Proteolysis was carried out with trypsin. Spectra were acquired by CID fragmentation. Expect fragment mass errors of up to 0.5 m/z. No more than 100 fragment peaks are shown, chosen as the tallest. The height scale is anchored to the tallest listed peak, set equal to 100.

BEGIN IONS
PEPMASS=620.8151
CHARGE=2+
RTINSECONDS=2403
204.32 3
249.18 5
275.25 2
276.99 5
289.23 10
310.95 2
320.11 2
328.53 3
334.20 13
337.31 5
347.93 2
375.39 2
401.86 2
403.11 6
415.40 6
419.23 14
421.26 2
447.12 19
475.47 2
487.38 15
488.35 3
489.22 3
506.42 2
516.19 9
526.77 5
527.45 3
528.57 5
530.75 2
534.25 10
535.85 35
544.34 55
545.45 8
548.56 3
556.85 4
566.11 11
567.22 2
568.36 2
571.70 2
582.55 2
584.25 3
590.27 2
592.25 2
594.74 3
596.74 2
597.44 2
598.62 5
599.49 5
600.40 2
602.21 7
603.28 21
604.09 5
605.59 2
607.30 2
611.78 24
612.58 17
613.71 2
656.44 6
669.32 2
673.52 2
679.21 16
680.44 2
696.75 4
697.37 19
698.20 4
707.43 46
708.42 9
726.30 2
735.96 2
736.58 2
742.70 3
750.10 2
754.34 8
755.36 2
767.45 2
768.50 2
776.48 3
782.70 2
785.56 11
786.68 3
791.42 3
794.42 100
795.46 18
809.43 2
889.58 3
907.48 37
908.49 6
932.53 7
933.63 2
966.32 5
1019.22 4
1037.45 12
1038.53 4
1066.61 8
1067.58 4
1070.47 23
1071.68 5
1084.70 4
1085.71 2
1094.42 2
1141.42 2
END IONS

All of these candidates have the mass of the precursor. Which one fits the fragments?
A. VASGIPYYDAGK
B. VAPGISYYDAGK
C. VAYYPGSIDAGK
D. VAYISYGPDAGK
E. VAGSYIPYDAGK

Choose D, VAYISYGPDAGK.

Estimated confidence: 0.99
Assignments: y2 at 204.32, y3 at 275.25, b3 at 334.20, a4 at 419.23, b4 at 447.12, y5 at 487.38, y5 isotope at 488.35, b5-18 at 516.19, b5 at 534.25, y10^2 at 535.85, y6 at 544.34, y6 isotope at 545.45, precursor-18^2 at 611.78, b6-18 at 679.21, b6 at 697.37, b6 isotope at 698.20, y7 at 707.43, y7 isotope at 708.42, b7 at 754.34, b7 isotope at 755.36, y8 at 794.42, y8 isotope at 795.46, y9 at 907.48, y9 isotope at 908.49, b10 at 1037.45, b10 isotope at 1038.53, a11 at 1066.61, y10 at 1070.47